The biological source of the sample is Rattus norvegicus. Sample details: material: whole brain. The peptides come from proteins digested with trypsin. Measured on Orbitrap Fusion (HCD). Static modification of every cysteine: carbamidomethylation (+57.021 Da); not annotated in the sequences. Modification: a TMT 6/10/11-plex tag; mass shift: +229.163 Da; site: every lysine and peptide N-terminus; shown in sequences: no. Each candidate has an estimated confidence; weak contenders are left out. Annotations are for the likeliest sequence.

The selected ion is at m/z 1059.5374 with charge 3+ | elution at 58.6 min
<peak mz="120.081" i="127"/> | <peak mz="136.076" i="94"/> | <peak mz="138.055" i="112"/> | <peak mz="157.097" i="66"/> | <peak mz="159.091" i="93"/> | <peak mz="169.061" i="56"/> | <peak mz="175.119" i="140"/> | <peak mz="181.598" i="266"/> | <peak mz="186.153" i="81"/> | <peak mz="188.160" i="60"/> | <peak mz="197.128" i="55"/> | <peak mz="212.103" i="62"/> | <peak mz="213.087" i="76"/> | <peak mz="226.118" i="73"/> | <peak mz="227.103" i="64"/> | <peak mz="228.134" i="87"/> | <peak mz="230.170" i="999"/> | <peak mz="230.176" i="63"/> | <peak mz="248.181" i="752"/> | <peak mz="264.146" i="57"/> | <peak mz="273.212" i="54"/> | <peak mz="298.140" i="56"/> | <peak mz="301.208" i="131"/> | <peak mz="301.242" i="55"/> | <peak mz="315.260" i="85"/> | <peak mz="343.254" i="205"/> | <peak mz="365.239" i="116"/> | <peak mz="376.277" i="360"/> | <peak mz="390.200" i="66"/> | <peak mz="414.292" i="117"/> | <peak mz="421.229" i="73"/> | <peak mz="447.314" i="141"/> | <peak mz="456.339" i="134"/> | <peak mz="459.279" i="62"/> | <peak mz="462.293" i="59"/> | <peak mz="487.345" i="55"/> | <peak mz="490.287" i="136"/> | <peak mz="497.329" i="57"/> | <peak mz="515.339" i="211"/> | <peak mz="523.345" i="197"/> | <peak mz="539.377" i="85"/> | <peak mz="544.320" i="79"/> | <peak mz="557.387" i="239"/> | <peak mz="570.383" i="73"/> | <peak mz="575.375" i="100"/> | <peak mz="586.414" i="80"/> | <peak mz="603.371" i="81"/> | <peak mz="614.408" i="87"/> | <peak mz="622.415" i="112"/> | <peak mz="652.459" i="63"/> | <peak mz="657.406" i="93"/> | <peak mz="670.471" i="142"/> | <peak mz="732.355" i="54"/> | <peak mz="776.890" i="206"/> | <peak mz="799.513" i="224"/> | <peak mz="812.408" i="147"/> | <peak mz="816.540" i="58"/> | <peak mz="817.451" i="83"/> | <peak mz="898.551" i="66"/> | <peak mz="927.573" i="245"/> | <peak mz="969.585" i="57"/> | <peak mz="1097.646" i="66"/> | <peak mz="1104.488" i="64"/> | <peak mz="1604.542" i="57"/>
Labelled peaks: 175.119 (y1), 230.170 (tag ion), 315.260 (a1), 343.254 (b1), 456.339 (b2), 539.377 (b3-H2O), 544.320 (y5), 557.387 (b3), 652.459 (b4-H2O), 657.406 (y6), 670.471 (b4), 799.513 (b5), 898.551 (y8), 927.573 (b6), 969.585 (y9), 1097.646 (y10)
Proposed peptide: LLTLEQPQGDSMM[Oxidation]TCEQAQLLANLAR (0.50); LLTLEQPQGDSM[Oxidation]MTCEQAQLLANLAR (0.35)
Positional isomers that this scan does not fully resolve.